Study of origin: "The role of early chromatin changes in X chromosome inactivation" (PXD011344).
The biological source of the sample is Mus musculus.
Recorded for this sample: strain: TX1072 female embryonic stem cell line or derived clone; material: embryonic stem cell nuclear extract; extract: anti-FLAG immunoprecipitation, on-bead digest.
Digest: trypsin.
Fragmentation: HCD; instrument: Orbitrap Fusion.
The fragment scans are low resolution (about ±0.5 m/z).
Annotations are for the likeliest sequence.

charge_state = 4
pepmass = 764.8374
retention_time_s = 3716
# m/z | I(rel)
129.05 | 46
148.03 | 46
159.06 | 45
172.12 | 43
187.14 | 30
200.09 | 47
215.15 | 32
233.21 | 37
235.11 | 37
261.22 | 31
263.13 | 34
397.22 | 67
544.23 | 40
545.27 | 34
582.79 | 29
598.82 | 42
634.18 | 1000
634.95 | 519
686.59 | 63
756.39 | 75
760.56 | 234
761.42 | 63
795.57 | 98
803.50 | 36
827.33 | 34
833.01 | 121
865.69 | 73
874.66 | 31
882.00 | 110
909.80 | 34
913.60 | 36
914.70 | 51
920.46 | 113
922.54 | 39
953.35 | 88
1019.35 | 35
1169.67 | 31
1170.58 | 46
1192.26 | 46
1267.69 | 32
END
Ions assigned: 760.56 -> p-18^4+, 833.01 -> y22^3+, 920.46 -> y24^3+, 882.00 -> y23^3+, 953.35 -> y25^3+, 865.69 -> y15^2+, 397.22 -> b4-17, 200.09 -> b2, 1192.26 -> y21^2+, 148.03 -> y1, 172.12 -> a2, 544.23 -> b5-17, 582.79 -> y10^2+
Assignment: QAVDFLCNEGHIYSTVDDDHFKSTDAE (very high)
Molecular formula: C131H190N34O49S
Precursor mass error: +2.1 ppm
Share of listed intensity explained: 29%
Bonds covered: 8 of 26
From protein: Replication protein A 32 kDa subunit (Rpa2, Q62193)
Position in protein: 244-270
Measured neutral mass: 3055.320 Da